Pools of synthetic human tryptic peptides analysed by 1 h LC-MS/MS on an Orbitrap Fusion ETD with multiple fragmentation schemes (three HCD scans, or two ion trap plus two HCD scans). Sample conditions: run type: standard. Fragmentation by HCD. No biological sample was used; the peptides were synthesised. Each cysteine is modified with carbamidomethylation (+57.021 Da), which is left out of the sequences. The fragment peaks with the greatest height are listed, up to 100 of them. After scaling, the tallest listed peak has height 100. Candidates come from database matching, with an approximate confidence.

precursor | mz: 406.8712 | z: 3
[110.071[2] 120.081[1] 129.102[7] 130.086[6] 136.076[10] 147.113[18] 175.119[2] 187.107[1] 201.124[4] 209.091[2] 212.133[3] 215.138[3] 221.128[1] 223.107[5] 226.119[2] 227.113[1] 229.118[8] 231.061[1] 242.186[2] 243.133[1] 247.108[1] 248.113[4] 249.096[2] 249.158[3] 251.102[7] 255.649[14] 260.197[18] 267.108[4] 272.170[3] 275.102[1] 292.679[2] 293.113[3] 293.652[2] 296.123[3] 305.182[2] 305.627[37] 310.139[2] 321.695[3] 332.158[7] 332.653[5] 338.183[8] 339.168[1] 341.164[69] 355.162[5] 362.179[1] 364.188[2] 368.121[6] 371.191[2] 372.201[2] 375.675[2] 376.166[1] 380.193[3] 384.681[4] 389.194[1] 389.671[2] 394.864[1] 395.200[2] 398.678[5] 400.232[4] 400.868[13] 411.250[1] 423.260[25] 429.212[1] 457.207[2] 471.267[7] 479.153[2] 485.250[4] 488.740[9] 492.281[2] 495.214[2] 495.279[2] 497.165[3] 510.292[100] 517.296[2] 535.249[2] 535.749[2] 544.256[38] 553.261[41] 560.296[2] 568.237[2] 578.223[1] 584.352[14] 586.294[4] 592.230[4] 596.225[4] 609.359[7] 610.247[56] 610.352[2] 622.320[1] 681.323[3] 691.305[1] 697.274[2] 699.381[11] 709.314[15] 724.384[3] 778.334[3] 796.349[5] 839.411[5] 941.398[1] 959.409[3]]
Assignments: imm H (110.071) | y1-H2O (129.102) | y1-NH3 (130.086) | imm Y (136.076) | y1 (147.113) | internal VS (187.107) | y3^2 (212.133) | a2 (215.138) | internal SY-CO (223.107) | internal DD (231.061) | y2-H2O (242.186) | b2 (243.133) | b4^2 (248.113) | internal EH-H2O (249.096) | internal SY (251.102) | y4^2 (255.649) | y2 (260.197) | internal EH (267.108) | y5^2 (305.182) | b5^2 (305.627) | b6^2 (355.162) | b3-H2O (362.179) | internal SYL (364.188) | internal HDD (368.121) | b3 (380.193) | b7-H2O^2 (389.671) | b7^2 (398.678) | prec-H2O^3 (400.868) | y3 (423.260) | y8^2 (488.740) | y4-H2O (492.281) | internal EHDD (497.165) | y4 (510.292) | y9-H2O^2 (544.256) | y9^2 (553.261) | b5-H2O (592.230) | y5 (609.359) | b5 (610.247) | a6 (681.323) | b6-H2O (691.305) | b6 (709.314) | y6 (724.384) | b7-H2O (778.334) | b7 (796.349) | y7 (839.411) | b8-H2O (941.398) | b8 (959.409)
Best match: LEHDDVSYLK (confidence 0.99)
Modifications: none
Molecular formula: C54H83N13O19
Mass error: -0.9 ppm
Share of listed intensity explained: 69%
Cleavages seen: 9 of 9
Precursor neutral mass: 1217.592 Da
Stretches of unproven order: none